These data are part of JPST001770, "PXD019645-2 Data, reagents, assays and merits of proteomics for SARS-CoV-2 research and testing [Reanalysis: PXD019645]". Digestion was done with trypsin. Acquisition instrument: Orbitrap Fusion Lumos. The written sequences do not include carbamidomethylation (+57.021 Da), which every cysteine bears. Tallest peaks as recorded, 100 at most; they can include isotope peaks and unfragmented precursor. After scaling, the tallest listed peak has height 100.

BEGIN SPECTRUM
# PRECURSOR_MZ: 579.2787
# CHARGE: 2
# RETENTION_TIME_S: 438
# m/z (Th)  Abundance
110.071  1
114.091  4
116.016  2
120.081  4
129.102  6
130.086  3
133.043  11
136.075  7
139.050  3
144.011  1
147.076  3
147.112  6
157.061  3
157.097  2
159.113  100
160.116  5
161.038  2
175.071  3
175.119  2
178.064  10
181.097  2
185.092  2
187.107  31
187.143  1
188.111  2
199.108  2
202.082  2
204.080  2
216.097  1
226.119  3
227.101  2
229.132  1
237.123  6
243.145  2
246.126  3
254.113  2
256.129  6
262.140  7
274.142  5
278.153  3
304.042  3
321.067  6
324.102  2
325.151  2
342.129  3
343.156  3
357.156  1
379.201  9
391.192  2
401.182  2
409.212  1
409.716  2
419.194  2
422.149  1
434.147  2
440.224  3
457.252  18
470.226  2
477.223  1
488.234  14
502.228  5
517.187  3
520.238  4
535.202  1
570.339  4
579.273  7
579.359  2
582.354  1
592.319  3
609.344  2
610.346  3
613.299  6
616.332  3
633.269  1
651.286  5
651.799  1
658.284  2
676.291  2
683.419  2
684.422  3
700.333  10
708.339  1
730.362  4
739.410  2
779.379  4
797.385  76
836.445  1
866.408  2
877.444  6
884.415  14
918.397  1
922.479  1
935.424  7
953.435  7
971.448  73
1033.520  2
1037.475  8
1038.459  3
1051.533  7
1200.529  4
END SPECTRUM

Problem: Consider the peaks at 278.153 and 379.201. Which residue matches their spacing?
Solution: Gap 101.048: threonine (T), residue mass 101.048.

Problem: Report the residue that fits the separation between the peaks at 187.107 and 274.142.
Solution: That is a gap of 87.035, so it matches serine (S) (residue mass 87.032).

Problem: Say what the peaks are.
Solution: y1 +K (147.112); y2 +M (278.153); y3 +T (379.201); y5 +SF (613.299); y6 +S (700.333); y7 +P (797.385); y8 +S (884.415); y9 +S (971.448); b2 +SV (187.107); b3 +S (274.142); y1-H2O (129.102); y1-NH3 (130.086); y7-H2O (779.379); y8-H2O (866.408); y9-H2O (953.435); y9-H2O++ (477.223); b3-H2O (256.129); a2 (159.113); int(SS-CO) (147.076); int(SS-H2O) (157.061); int(SP-CO) (157.097); int(SS) (175.071); int(SP) (185.092); int(PSSF) (419.194); int(PSSFT) (520.238); Imm-F (120.081); a2 iso1 (160.116); b2 iso1 (188.111)

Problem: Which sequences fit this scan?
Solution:
- SVSSPSSFTMK (prob. 99%)

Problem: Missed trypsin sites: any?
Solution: None were missed.

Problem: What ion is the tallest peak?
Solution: m/z 159.113 is identified as a2, representing the first 2 residues (SV), charge 1+, minus CO.